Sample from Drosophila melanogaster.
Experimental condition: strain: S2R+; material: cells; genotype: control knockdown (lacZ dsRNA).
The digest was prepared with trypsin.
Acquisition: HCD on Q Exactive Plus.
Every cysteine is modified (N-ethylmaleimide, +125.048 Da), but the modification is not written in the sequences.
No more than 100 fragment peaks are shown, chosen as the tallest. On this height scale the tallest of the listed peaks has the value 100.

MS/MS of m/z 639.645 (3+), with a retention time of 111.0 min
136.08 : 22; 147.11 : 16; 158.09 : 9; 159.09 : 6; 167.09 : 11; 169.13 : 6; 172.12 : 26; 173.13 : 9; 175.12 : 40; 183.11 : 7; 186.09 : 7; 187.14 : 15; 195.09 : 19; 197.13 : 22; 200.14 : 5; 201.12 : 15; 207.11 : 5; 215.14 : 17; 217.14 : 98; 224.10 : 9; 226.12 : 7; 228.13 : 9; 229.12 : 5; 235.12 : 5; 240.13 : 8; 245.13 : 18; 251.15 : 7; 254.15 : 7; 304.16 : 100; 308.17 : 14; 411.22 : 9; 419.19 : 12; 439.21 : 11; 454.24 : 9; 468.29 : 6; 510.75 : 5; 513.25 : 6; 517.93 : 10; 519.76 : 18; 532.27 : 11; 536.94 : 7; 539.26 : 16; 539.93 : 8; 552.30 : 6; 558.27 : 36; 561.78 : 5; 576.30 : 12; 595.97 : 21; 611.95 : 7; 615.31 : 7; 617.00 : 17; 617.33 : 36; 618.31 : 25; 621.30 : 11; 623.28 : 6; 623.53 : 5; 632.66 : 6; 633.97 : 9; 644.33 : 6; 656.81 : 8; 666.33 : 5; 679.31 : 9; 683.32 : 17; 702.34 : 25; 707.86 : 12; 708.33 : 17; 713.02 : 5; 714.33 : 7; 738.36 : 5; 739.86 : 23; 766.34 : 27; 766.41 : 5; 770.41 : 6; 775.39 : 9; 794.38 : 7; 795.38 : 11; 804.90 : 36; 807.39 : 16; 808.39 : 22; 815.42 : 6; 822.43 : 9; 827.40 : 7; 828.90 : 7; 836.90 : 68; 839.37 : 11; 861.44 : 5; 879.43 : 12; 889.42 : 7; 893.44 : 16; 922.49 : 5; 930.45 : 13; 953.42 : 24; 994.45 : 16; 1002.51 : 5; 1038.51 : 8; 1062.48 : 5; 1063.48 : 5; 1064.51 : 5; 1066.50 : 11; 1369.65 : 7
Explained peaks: 158.09 = y1-NH3; 167.09 = int. GH-CO; 173.13 = int. LS-CO; 175.12 = y1; 183.11 = int. LS-H2O; 195.09 = int. GH; 200.14 = int. LN-CO; 201.12 = int. LS; 217.14 = a2; 228.13 = int. LN; 229.12 = int. DL; 245.13 = b2; 251.15 = int. HL; 304.16 = y2; 308.17 = int. IGH; 411.22 = a4; 419.19 = y3; 439.21 = b4; 510.75 = b9-H2O²⁺; 519.76 = b9²⁺; 532.27 = y4; 539.26 = y13³⁺; 552.30 = b5; 558.27 = y14³⁺; 561.78 = y9²⁺; 576.30 = b10²⁺; 595.97 = y15³⁺; 615.31 = y5-CH4SO; 618.31 = prec-CH4SO³⁺; 633.97 = prec-NH3³⁺; 679.31 = y5; 683.32 = y11²⁺; 702.34 = y6-CH4SO; 707.86 = y12-CH4SO²⁺; 739.86 = y12²⁺; 766.34 = y6; 795.38 = b7; 804.90 = y14-CH4SO²⁺; 807.39 = b14²⁺; 808.39 = y13²⁺; 815.42 = y7-CH4SO; 836.90 = y14²⁺; 861.44 = y15-CH4SO²⁺; 879.43 = y7; 893.44 = y15²⁺; 930.45 = y8-CH4SO; 994.45 = y8; 1038.51 = b9
Putative peptide: MIGHLNEKDLSM(+15.99)LDER 99%
Mods: oxidation on M12
Elemental formula: C79H133N23O28S2
Share of listed intensity explained: 65%
Bond coverage: 14 of 15
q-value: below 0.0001
Precursor neutral mass: 1915.913 Da